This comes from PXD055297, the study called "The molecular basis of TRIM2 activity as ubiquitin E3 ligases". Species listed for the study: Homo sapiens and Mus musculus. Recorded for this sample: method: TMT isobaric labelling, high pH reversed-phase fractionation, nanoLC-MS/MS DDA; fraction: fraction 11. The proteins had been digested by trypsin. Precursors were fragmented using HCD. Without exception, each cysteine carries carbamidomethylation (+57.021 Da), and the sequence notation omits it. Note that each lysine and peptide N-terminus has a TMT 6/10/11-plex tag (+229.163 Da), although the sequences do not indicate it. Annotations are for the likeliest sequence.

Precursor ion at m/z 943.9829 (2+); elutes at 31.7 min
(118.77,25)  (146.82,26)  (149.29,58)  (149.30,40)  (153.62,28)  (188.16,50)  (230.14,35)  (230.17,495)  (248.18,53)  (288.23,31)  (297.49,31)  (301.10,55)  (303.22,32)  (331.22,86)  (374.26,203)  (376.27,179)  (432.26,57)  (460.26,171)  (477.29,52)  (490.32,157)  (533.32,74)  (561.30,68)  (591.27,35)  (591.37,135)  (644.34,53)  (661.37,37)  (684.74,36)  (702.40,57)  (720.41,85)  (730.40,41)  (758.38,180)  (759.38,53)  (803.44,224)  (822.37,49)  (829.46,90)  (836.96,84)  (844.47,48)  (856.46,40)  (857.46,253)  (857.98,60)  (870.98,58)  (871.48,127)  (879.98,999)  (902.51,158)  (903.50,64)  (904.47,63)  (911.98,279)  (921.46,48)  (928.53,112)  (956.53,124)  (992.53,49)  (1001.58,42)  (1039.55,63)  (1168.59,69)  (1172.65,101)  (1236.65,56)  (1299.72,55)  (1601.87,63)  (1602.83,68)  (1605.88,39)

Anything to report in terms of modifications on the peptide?
Yes. What should be reported: oxidation on M4 and oxidation on M8.

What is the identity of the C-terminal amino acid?
K, that is, lysine.

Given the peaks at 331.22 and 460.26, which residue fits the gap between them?
Subtraction gives 129.04, which matches the residue mass of glutamate (E) (129.04).

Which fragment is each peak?
ion	m/z
y1	376.27
y2	490.32
y3	591.37
y4	720.41
b1	331.22
b2	460.26
b3	561.30
b6	921.46
y4-H2O	702.40
y5-CH4SO	803.44
y6-CH4SO	902.51
y7-CH4SO	1001.58
b4-CH4SO	644.34
b5-CH4SO	758.38
b6-CH4SO	857.46
b7-CH4SO	956.53
a1	303.22
a2	432.26
a3	533.32
p-CH4SO^2	911.98
whole tag	230.17

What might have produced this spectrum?
TETM(ox)NVVM(ox)ETNK
How sure: very high
Other contenders: nothing close

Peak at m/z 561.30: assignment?
m/z 561.30 corresponds to b3, i.e. the first 3 residues (TET), charge 1+.

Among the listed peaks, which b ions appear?
b1, b2, b3 and b6.

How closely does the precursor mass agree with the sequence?
The mass error is -1.0 ppm, as the calculated m/z is 943.9838.

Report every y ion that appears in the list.
y1, y2, y3 and y4.